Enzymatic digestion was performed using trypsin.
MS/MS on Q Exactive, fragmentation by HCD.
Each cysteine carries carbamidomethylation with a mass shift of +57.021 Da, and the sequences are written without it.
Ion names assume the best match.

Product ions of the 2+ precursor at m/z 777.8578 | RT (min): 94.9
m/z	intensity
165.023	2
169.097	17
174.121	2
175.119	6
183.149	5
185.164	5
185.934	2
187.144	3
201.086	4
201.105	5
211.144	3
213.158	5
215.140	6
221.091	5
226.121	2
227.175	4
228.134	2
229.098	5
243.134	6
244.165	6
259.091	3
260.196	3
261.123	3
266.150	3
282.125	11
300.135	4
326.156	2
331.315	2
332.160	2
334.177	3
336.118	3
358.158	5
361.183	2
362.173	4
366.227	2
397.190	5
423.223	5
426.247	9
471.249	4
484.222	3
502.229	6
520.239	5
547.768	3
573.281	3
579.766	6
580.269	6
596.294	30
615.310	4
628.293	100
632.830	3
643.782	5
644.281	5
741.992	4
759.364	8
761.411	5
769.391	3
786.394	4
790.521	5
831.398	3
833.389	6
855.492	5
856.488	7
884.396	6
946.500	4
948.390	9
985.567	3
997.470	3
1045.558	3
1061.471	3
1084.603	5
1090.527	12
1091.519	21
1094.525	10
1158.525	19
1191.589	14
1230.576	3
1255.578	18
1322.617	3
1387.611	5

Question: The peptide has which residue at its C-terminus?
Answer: R, that is, arginine.

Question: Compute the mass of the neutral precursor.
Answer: Using (m/z − 1.00728) × 2, the mass is 1553.701 Da.

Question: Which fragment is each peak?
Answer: b2 (169.097) | y1 (175.119) | b3-18 (282.125) | b3 (300.135) | b4 (397.190) | int(PPID) (423.223) | y4 (426.247) | y10-64^2 (547.768) | y5 (573.281) | y10^2 (579.766) | y10^2+i (580.269) | y11-64^2 (596.294) | y11^2 (628.293) | y8-64 (884.396) | y8 (948.390) | y9-64 (997.470) | y9 (1061.471) | y10-64 (1094.525) | y10 (1158.525) | y11 (1255.578) | y12-64 (1322.617)

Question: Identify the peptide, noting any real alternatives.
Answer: APMPPIDMEM(+15.99)PPGR - 95% or APMPPIDM(+15.99)EMPPGR - 5%
The doubt is over which residue is modified.